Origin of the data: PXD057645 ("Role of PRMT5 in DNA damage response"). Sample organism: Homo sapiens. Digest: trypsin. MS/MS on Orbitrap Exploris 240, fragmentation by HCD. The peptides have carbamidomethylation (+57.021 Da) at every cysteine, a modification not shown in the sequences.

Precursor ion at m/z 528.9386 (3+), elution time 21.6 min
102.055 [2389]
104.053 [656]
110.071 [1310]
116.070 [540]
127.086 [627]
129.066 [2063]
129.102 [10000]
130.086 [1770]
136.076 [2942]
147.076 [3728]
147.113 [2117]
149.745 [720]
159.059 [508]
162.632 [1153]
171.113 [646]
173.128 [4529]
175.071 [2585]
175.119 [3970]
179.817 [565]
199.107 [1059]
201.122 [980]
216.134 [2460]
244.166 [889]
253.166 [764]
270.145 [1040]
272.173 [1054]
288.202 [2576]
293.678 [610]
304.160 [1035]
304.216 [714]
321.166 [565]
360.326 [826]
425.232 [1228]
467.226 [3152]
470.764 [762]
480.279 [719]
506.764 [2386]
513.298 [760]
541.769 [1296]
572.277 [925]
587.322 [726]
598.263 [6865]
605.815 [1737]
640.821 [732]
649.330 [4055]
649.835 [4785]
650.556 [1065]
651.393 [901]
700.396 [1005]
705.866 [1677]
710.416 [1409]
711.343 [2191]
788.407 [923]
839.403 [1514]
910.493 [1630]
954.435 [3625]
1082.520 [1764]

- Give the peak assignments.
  {"175.119": "y1 +R", "304.160": "y2 +E", "467.226": "y3 +Y", "598.263": "y4 +M", "711.343": "y5 +I", "839.403": "y6 +Q", "954.435": "y7 +D", "1082.520": "y8 +K", "541.769": "y8++", "605.815": "y9++ +K", "649.330": "y10++ +S", "705.866": "y11++ +I", "175.071": "b2 +SS", "640.821": "y10-NH3++", "270.145": "b3-H2O", "147.076": "a2", "173.128": "int(SI-CO)", "201.122": "int(SI)", "216.134": "int(SK)", "102.055": "imm E", "104.053": "imm M", "136.076": "imm Y", "649.835": "y10++ 13C"}

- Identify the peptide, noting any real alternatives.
  SSISKKDQIMYER
How sure: near certain, 99%

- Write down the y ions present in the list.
  y1, y2, y3, y4, y5, y6, y7, y8, y9, y10 and y11.

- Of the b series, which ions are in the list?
  b2.